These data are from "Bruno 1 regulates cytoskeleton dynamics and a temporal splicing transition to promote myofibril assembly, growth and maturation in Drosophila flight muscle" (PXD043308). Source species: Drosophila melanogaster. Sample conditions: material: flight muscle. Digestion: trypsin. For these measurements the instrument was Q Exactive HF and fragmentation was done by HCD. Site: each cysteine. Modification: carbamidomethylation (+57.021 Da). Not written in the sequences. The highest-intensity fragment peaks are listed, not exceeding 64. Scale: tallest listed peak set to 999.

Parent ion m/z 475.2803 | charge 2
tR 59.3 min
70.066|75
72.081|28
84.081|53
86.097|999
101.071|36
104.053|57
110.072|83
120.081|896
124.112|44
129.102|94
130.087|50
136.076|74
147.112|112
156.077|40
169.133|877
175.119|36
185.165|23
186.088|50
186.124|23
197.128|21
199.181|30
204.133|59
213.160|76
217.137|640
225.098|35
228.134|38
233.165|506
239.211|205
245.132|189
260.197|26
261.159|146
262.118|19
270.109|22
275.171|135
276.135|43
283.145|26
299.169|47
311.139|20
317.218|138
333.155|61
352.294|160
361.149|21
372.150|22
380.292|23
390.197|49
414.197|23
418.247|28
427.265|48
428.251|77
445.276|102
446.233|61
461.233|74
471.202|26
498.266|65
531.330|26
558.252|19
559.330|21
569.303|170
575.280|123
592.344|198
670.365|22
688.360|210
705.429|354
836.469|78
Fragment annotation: y1 +K at 147.11; y2 +L at 260.20; y3 +G at 317.22; y4 +Q at 445.28; y5 +F at 592.34; y6 +L at 705.43; y7 +M at 836.47; b2 +LM at 245.13; y1-18 at 129.10; y1-17 at 130.09; y4-18 at 427.27; y4-17 at 428.25; a2 at 217.14; int(QG) at 186.09; int(LF-28) at 233.17; int(LF) at 261.16; int(FQ) at 276.14; int(QGL) at 299.17; int(FQG) at 333.16; imm(K-17) at 84.08; imm(L/I) at 86.10; imm(Q) at 101.07; imm(M) at 104.05; imm(F) at 120.08
Best candidate: LMLFQGLK (near certain)
Elemental formula: C45H76N10O10S
Calculated mass: 948.5467 Da
Error: -0.6 ppm
Intensity explained: 61%
Bond coverage: 7 of 7
Protein match: GH07821p (mRpS22, Q9VAY9)
Position in protein: 378-385
Measured neutral mass: 948.546 Da
Residues whose order the peaks leave open: none